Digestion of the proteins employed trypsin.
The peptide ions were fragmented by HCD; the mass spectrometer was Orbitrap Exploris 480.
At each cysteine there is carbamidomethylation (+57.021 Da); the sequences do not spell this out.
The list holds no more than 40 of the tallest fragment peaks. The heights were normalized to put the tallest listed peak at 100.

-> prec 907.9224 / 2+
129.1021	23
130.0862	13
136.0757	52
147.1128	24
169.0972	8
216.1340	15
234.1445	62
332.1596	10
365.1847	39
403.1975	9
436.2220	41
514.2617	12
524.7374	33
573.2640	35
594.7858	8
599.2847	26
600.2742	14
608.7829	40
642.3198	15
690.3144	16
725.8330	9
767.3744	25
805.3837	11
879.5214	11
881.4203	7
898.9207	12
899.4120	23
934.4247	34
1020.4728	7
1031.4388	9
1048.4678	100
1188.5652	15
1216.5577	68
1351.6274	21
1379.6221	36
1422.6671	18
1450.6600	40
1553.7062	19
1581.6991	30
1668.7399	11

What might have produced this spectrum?
1) REVEQYENPAYAMSK: 99%

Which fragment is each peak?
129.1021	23 y1-H2O+
130.0862	13 y1-NH3+
136.0757	52 immonium Y
147.1128	24 y1+
169.0972	8 int PA
216.1340	15 y2-H2O+
234.1445	62 y2+
332.1596	10 int PAY
365.1847	39 y3+
403.1975	9 int PAYA
436.2220	41 y4+
514.2617	12 b4+
524.7374	33 b8++
573.2640	35 b9++
594.7858	8 unknown
599.2847	26 y5+
600.2742	14 b10-NH3++
608.7829	40 b10++
642.3198	15 b5+
690.3144	16 b11++
725.8330	9 b12++
767.3744	25 y7+
805.3837	11 b6+
879.5214	11 unknown
881.4203	7 y8+
898.9207	12 precursor-H2O++
899.4120	23 precursor-NH3++
934.4247	34 b7+
1020.4728	7 a8+
1031.4388	9 b8-NH3+
1048.4678	100 b8+
1188.5652	15 a10+
1216.5577	68 b10+
1351.6274	21 a11+
1379.6221	36 b11+
1422.6671	18 a12+
1450.6600	40 b12+
1553.7062	19 a13+
1581.6991	30 b13+
1668.7399	11 b14+